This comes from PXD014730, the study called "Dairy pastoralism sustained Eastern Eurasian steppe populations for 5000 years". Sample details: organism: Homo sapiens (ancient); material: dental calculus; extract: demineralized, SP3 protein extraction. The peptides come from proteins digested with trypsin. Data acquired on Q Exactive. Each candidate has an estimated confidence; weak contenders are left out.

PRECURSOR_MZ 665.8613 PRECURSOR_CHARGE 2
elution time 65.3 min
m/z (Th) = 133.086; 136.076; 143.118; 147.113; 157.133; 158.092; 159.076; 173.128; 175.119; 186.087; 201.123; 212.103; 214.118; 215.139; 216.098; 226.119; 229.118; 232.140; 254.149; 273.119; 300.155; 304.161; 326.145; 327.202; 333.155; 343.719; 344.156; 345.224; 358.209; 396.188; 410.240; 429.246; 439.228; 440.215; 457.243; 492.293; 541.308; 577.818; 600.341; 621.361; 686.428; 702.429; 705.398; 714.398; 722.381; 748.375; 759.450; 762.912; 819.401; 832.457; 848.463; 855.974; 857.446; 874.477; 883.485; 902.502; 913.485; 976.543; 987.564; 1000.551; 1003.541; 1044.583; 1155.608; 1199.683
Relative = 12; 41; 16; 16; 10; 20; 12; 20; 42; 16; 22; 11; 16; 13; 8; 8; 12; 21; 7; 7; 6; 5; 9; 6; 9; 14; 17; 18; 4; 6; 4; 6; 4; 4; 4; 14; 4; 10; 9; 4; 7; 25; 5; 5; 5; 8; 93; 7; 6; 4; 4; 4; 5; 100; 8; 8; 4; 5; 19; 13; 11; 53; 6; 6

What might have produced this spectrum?
ASQGIDGPLFIGR
Chance of being right: 0.99

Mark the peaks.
{"175.12": "y1", "232.14": "y2", "345.22": "y3", "492.29": "y4", "702.43": "y6", "759.45": "y7", "874.48": "y8", "987.56": "y9", "1044.58": "y10", "159.08": "b2", "344.16": "b4", "457.24": "b5", "158.09": "y1-NH3", "857.45": "y8-NH3", "1155.61": "y11-NH3", "577.82": "y11-H2O++", "326.15": "b4-H2O", "439.23": "b5-H2O", "440.22": "b5-NH3", "429.25": "a5", "186.09": "int(QG)", "201.12": "int(ID-CO)", "216.10": "int(SQ)", "229.12": "int(ID)", "273.12": "int(SQG)", "358.21": "int(PLF)"}

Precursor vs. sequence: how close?
m/z calculated: 665.8593. Resulting error: +3.0 ppm.